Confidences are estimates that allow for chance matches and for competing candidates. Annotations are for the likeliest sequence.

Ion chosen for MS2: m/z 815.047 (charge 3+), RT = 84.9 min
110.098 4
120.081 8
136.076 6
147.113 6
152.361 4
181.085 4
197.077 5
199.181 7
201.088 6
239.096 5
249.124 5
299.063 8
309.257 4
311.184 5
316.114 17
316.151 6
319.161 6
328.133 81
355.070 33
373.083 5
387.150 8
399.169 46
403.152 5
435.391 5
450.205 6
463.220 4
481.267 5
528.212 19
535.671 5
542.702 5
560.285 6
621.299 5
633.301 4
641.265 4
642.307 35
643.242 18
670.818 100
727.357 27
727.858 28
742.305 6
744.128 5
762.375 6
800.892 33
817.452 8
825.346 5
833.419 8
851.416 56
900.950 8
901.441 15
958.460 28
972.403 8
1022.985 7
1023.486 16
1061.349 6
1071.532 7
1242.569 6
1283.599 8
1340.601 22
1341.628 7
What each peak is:
mz,ion
120.08,F immonium
147.11,y1
201.09,internal-AE
249.12,internal-TF
316.11,internal-AED
316.15,y6-H2O^2
319.16,y3
328.13,b3
387.15,internal-AAED
399.17,b4
450.21,y4
463.22,internal-DVTF
528.21,b5
633.30,y12-H2O^2
642.31,y12^2
643.24,b6
670.82,y13^2
727.36,y14^2
727.86,y14^2 isotope
742.31,b7
762.38,y7
800.89,y15^2
825.35,b8-H2O
833.42,y8
851.42,y16^2
900.95,y17^2
958.46,y18^2
972.40,b9-H2O
1022.99,y19^2
1023.49,y19^2 isotope
1071.53,y10
1283.60,y12
First choice: C[Pyro-carbamidomethyl]LAAEDVTFIGPDTHAIQAMGDK
Reliability: leaning, 70%
Alternatives: none found

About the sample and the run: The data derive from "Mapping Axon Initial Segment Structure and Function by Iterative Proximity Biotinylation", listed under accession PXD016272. Organism(s): Rattus norvegicus. Sample details: strain: Sprague-Dawley; material: primary hippocampal neurons; extract: streptavidin pull-down of biotinylated proteins. Cleaved with trypsin. The method of fragmentation was HCD.